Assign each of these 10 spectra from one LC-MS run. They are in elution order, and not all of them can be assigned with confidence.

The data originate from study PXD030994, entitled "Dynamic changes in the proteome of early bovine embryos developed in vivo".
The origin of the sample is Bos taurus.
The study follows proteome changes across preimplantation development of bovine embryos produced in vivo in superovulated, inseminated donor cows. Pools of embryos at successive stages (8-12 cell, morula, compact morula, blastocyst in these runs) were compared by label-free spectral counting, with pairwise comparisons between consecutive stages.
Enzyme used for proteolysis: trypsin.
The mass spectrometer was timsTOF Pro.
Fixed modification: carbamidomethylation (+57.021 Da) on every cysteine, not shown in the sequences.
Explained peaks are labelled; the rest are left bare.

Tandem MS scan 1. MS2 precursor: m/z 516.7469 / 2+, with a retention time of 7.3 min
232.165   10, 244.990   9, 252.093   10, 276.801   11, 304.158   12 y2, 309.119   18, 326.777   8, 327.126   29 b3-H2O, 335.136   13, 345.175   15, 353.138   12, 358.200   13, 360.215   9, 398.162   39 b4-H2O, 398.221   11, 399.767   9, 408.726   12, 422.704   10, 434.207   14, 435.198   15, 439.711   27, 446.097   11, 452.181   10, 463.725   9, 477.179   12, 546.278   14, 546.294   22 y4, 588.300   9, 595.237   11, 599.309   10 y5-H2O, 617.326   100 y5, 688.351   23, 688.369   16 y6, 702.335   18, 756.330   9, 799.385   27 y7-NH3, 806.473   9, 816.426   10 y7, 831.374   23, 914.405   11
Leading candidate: ESQAALEER (very strong, 99%)
Elemental formula: C41H69N13O18; Intensity explained: 40%; Bond coverage: 5 of 8

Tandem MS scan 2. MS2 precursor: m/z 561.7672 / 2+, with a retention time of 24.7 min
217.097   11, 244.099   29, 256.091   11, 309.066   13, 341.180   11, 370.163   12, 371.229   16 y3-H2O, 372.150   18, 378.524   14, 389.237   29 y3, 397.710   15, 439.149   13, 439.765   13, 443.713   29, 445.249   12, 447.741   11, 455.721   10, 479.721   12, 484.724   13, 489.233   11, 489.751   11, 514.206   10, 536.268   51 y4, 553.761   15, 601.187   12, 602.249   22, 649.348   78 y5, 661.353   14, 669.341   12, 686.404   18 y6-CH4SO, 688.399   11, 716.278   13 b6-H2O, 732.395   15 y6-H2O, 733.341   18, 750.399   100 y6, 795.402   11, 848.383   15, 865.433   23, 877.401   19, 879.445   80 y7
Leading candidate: ENETLM[+15.9949]ELK (very strong, 99%)
Elemental formula: C46H79N11O19S; Intensity explained: 47%; Bond coverage: 5 of 8

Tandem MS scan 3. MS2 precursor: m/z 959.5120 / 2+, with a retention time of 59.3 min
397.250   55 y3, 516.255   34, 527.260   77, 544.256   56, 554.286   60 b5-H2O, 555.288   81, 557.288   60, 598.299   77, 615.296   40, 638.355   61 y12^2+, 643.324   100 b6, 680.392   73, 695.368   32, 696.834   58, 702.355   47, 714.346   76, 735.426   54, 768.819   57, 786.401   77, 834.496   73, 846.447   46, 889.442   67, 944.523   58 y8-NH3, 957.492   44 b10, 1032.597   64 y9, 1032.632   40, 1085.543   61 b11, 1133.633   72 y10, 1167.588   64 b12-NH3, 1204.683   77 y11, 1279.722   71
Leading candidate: VTEELAAATAQVSHLHLK (strong, 90%)
Elemental formula: C84H140N24O27; Intensity explained: 37%; Bond coverage: 7 of 17

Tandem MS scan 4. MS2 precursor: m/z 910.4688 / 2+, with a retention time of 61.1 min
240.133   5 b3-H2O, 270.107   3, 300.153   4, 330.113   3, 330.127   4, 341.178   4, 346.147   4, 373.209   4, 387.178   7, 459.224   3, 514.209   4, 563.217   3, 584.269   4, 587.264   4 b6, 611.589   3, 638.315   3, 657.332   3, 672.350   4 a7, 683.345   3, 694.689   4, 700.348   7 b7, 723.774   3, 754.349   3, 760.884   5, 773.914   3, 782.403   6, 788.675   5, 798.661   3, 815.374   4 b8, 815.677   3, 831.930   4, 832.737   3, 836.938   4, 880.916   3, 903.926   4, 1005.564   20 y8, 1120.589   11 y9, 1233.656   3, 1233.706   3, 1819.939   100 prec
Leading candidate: GTVEAELDPVEYTLRK (weak, 60%) or something unlisted (weak, 40%)

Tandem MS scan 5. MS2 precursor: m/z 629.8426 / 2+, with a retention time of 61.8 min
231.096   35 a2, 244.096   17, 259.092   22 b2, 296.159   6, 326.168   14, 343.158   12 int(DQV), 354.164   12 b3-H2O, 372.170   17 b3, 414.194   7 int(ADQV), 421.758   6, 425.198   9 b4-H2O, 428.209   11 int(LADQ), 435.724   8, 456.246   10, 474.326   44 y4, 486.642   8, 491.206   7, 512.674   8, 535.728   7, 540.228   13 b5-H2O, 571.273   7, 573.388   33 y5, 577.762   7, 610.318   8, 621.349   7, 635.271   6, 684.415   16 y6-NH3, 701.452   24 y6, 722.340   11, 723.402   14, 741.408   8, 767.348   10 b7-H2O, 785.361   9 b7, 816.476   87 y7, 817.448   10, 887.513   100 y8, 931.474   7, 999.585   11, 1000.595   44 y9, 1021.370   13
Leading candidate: EELADQVLTLK (very strong, 99%)
Elemental formula: C55H95N13O20; Intensity explained: 72%; Bond coverage: 6 of 10

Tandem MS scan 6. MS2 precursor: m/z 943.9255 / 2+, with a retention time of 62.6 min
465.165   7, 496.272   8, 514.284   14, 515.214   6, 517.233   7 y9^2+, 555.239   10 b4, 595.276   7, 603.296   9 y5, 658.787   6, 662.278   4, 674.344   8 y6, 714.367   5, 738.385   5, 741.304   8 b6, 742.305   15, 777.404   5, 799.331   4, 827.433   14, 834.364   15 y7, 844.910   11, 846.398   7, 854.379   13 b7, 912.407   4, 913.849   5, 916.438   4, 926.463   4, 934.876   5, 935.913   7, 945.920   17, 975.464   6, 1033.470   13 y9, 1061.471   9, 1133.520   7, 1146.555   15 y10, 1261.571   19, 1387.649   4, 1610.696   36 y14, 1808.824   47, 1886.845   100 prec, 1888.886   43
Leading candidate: LYYDGELQACADVVDR (strong, 90%)
Elemental formula: C81H123N21O29S; Intensity explained: 44%; Bond coverage: 7 of 15

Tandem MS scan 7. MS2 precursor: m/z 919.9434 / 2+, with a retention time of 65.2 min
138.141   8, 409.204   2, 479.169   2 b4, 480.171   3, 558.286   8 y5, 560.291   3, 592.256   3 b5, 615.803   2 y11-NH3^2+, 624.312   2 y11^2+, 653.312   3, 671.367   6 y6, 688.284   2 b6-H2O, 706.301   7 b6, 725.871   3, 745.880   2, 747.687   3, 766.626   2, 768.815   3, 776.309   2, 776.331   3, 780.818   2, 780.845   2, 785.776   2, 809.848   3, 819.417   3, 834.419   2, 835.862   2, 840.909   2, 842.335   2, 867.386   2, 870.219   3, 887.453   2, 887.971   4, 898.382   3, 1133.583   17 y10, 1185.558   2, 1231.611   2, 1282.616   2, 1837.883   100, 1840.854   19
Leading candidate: SDFELNPDLHLPAENK (strong, 90%)
Elemental formula: C81H123N21O28; Intensity explained: 20%; Bond coverage: 5 of 15

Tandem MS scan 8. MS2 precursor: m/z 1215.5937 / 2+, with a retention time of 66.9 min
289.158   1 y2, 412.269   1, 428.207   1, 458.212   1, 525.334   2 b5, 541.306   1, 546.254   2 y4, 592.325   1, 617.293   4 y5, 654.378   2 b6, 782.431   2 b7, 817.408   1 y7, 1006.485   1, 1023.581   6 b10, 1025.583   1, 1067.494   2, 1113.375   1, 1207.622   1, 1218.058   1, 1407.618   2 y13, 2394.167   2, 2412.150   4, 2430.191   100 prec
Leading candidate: ILANLEQGLAEDGTTSSIAQENR (strong, 90%)
Elemental formula: C100H168N30O40; Intensity explained: 87%; Bond coverage: 8 of 22

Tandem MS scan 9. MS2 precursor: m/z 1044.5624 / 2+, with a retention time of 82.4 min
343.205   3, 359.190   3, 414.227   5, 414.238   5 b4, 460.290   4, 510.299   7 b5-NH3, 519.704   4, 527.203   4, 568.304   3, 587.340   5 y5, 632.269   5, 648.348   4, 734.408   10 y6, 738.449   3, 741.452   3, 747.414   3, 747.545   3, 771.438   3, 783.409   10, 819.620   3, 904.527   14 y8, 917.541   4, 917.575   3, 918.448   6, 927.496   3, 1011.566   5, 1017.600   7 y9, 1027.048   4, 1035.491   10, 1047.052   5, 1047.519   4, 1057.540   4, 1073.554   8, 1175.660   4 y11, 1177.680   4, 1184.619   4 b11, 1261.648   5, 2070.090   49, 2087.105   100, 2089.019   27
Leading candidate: QLTALQEEGTLGIFQAQLK (strong, 90%)
Elemental formula: C93H154N24O30; Intensity explained: 15%; Bond coverage: 6 of 18

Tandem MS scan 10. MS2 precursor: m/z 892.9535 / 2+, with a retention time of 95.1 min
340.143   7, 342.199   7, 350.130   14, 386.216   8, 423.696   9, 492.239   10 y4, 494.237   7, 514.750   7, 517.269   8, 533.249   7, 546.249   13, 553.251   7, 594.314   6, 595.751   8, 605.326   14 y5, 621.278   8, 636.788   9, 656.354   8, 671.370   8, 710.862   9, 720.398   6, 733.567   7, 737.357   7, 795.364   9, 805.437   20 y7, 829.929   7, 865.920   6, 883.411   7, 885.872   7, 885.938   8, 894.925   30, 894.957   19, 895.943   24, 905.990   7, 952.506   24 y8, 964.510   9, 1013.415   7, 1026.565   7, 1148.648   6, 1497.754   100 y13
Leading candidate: TSVPVDSFFSLLTSER (strong, 90%)
Elemental formula: C80H125N19O27; Intensity explained: 34%; Bond coverage: 5 of 15